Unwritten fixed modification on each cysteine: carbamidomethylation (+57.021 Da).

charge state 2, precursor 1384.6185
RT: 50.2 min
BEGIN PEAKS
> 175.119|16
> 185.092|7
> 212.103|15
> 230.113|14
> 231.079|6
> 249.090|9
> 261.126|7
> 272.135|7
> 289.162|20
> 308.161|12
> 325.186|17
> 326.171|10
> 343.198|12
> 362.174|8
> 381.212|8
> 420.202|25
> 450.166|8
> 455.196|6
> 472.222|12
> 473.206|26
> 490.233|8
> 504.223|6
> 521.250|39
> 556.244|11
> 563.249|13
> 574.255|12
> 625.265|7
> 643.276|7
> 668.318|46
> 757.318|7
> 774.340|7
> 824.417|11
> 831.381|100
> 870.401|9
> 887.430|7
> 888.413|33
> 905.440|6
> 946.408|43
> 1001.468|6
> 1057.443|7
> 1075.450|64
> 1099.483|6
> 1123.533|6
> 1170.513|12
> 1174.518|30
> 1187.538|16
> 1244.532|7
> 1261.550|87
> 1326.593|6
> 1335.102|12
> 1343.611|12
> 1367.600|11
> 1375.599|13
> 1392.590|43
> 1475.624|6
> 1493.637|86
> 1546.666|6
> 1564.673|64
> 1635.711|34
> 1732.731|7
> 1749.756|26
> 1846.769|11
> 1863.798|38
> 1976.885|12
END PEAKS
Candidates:
1. QTIM(ox)TSNLNNAATMSVEDYFTMNR (99%)
PTMs: oxidation on M4
Chemical formula: C114H182N32O42S3
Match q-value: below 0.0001
Marked peaks:
BEGIN PEAKS
> 175.119|16 (y1)
> 185.092|7 (?)
> 212.103|15 (b2-H2O)
> 230.113|14 (b2)
> 231.079|6 (int(M(ox)T-H2O))
> 249.090|9 (int(M(ox)T))
> 261.126|7 (int(IM(ox)))
> 272.135|7 (y2-NH3)
> 289.162|20 (y2)
> 308.161|12 (?)
> 325.186|17 (b3-H2O)
> 326.171|10 (b3-NH3)
> 343.198|12 (b3)
> 362.174|8 (int(TIM(ox)))
> 381.212|8 (?)
> 420.202|25 (y3)
> 450.166|8 (int(M(ox)TSN))
> 455.196|6 (?)
> 472.222|12 (b4-H2O)
> 473.206|26 (b4-NH3)
> 490.233|8 (b4)
> 504.223|6 (y4-NH3)
> 521.250|39 (y4)
> 556.244|11 (?)
> 563.249|13 (?)
> 574.255|12 (b5-NH3)
> 625.265|7 (?)
> 643.276|7 (?)
> 668.318|46 (y5)
> 757.318|7 (?)
> 774.340|7 (b7-H2O)
> 824.417|11 (?)
> 831.381|100 (y6)
> 870.401|9 (?)
> 887.430|7 (b8-H2O)
> 888.413|33 (b8-NH3)
> 905.440|6 (b8)
> 946.408|43 (y7)
> 1001.468|6 (b9-H2O)
> 1057.443|7 (y8-H2O)
> 1075.450|64 (y8)
> 1099.483|6 (?)
> 1123.533|6 (?)
> 1170.513|12 (?)
> 1174.518|30 (y9)
> 1187.538|16 (b11-NH3)
> 1244.532|7 (y10-NH3)
> 1261.550|87 (y10)
> 1326.593|6 (?)
> 1335.102|12 (?)
> 1343.611|12 (?)
> 1367.600|11 (?)
> 1375.599|13 (?)
> 1392.590|43 (y11)
> 1475.624|6 (y12-H2O)
> 1493.637|86 (y12)
> 1546.666|6 (y13-H2O)
> 1564.673|64 (y13)
> 1635.711|34 (y14)
> 1732.731|7 (y15-NH3)
> 1749.756|26 (y15)
> 1846.769|11 (y16-NH3)
> 1863.798|38 (y16)
> 1976.885|12 (y17)
END PEAKS

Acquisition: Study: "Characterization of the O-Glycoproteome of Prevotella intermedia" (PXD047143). This sample is of Prevotella intermedia ATCC 25611 = DSM 20706 origin. The sample: strain: ATCC 25611. Proteins were cut into peptides with trypsin. MS instrument: Orbitrap Fusion Lumos.